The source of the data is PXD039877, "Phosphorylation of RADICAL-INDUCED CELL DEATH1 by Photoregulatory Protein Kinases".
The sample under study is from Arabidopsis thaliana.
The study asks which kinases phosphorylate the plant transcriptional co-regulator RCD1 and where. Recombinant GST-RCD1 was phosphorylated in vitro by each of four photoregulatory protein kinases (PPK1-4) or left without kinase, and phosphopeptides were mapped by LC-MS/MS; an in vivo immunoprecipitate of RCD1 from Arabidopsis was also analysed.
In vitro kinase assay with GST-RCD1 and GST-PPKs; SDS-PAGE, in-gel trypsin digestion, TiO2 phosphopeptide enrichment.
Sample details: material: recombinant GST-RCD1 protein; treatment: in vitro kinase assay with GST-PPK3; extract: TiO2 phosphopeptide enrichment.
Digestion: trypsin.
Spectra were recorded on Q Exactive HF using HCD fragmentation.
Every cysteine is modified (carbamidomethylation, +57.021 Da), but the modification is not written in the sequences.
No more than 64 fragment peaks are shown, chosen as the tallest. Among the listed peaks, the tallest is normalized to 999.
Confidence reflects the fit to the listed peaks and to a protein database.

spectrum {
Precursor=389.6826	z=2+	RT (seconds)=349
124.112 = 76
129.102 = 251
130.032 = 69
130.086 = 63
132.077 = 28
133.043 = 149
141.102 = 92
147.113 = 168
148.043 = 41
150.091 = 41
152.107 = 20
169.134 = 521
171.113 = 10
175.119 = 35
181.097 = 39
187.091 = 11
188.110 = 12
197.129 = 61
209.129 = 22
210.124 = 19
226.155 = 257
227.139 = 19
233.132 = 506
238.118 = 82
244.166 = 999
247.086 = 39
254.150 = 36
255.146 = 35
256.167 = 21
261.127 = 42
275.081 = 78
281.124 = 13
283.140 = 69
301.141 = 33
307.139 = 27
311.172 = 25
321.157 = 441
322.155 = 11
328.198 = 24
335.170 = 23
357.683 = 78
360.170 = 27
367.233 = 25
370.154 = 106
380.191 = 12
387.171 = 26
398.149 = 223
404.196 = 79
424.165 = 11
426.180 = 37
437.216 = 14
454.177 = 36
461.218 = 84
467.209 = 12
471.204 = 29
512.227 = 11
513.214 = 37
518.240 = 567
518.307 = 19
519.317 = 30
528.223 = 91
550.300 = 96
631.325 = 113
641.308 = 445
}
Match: M(+15.99)LGGCPK, 0.99
Modifications: oxidation on M1; Formula: C31H55N9O10S2; Precursor error: -0.9 ppm; Intensity explained: 54%; Backbone bonds with an ion: 6 of 6; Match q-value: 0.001; Protein match: Glutathione S-transferase class-mu 26 kDa isozyme (P08515); Position in protein: 81-87; Species: Schistosoma japonicum; Observed mass: 777.351 Da; Peptide ends: one end was not made by the enzyme; Order not shown by the fragments: none
Ions assigned:
ion	m/z
y1-H2O	129.10
y1-NH3	130.09
imm C(cam)	133.04
y1	147.11
b2-CH4SO	197.13
y2-H2O	226.16
y2-NH3	227.14
a2	233.13
y2	244.17
b3-CH4SO	254.15
b2	261.13
internal-GGC	275.08
b4-CH4SO	311.17
p-CH4SO++	357.68
y3-NH3	387.17
y3	404.20
y4	461.22
b5-CH4SO	471.20
y5	518.24
y6	631.33